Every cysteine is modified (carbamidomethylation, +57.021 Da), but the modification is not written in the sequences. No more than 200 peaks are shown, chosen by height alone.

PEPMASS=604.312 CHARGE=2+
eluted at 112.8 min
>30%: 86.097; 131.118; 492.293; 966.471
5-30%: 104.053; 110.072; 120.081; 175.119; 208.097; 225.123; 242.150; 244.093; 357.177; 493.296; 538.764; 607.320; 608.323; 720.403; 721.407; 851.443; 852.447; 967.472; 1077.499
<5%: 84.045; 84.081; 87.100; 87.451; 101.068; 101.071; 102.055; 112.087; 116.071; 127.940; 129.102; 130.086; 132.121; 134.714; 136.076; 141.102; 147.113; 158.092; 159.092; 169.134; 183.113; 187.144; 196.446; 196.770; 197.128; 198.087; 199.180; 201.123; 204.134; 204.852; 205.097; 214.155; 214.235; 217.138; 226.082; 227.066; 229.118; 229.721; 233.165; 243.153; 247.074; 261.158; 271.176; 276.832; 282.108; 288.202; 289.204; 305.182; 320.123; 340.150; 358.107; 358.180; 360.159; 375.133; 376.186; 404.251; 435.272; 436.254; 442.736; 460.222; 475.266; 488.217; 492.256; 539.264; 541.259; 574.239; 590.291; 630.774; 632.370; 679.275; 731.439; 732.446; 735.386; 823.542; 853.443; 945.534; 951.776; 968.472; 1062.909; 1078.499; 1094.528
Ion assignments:
y1: 175.119
y2: 288.202
y3: 435.272
y4: 492.293
y5: 607.320
y6: 720.403
y7: 851.443
y8: 966.471
y9: 1094.528
b2: 242.150
b3: 357.177
b4: 488.217
y1-NH3: 158.092
y2-NH3: 271.176
y4-NH3: 475.266
y5-NH3: 590.291
y9-NH3: 1077.499
y9-H2O++: 538.764
b2-NH3: 225.123
b3-NH3: 340.150
a2: 214.155
a4: 460.222
LD-CO internal: 201.123
GF internal: 205.097
LD internal: 229.118
FI-CO internal: 233.165
QD internal: 244.093
DM internal: 247.074
FI internal: 261.158
DGF internal: 320.123
DML internal: 360.159
QDM internal: 375.133
imm Q-NH3: 84.045
imm L/I: 86.097
imm Q: 101.071
imm M: 104.053
imm R-NH3: 112.087
imm F: 120.081
imm L/I M+1: 87.100
b2 M+1: 243.153
b3 M+1: 358.180
y4 M+1: 493.296
y9-H2O++ M+1: 539.264
y5 M+1: 608.323
y6 M+1: 721.407
y7 M+1: 852.447
y7 M+2: 853.443
y8 M+1: 967.472
y8 M+2: 968.472
y9-NH3 M+1: 1078.499
Peptide call: LQDMLDGFIR - 0.99
Modifications: none
Theoretical neutral mass: 1206.6067 Da
Backbone bonds with an ion: 9 of 9
Protein: Eukaryotic translation initiation factor 5 (eif5, A0A8C4DTQ0)
Protein positions: 85-94
Neutral mass: 1206.609 Da
Order taken from the database: none

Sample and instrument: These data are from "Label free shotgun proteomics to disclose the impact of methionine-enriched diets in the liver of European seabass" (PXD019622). In terms of species, the sample is from Dicentrarchus labrax. Conditions of this sample: material: liver; time: 85 days of feeding. The protease used was trypsin. Measured on Q Exactive.